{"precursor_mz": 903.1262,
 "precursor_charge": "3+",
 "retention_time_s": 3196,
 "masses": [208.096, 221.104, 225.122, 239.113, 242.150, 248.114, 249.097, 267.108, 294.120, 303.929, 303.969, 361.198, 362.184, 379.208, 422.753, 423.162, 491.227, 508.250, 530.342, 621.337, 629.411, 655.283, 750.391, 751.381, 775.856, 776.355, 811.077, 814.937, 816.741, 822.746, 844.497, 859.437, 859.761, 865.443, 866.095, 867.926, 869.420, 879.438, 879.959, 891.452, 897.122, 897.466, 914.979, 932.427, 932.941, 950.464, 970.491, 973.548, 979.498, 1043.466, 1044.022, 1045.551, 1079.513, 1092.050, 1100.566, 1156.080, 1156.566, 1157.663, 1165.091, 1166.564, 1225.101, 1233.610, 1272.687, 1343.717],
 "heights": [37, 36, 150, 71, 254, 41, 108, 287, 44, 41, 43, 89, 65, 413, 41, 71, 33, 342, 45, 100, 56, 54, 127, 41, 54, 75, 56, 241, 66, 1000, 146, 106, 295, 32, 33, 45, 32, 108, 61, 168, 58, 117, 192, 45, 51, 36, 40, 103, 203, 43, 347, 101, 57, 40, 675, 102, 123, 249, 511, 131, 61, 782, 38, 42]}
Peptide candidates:
1. IQHELEEAEERADIAESQVNKLR 0.50
2. LQHELEEAEERADIAESQVNKLR 0.50
The sequence fits with Ile and with Leu.
Neutral mass: 2706.357 Da
Explained peaks for the leading candidate: 225.122 (b2-NH3), 239.113 (internal-HE-CO), 242.150 (b2), 249.097 (internal-HE-H2O), 267.108 (internal-HE), 361.198 (b3-H2O), 362.184 (b3-NH3), 379.208 (b3), 422.753 (y7++), 491.227 (b4-NH3), 508.250 (b4), 530.342 (y4), 621.337 (b5), 629.411 (y5), 750.391 (b6), 775.856 (b13++), 776.355 (b13++ iso1), 814.937 (y14++), 822.746 (y21+++), 844.497 (y7), 867.926 (b15++), 897.122 (precursor-H2O+++), 897.466 (precursor-NH3+++), 914.979 (y16++), 932.427 (b16++), 950.464 (b8), 970.491 (y17-H2O++), 973.548 (y8), 979.498 (y17++), 1044.022 (y18++), 1079.513 (b9), 1092.050 (y19-NH3++), 1100.566 (y19++), 1156.080 (y20-H2O++), 1156.566 (y20-NH3++), 1157.663 (y10), 1165.091 (y20++), 1225.101 (y21-NH3++), 1233.610 (y21++), 1272.687 (y11), 1343.717 (y12)

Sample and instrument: The sample material stems from Mus musculus. Digestion: trypsin. Fragmentation was carried out by HCD, with Q Exactive HF as the instrument.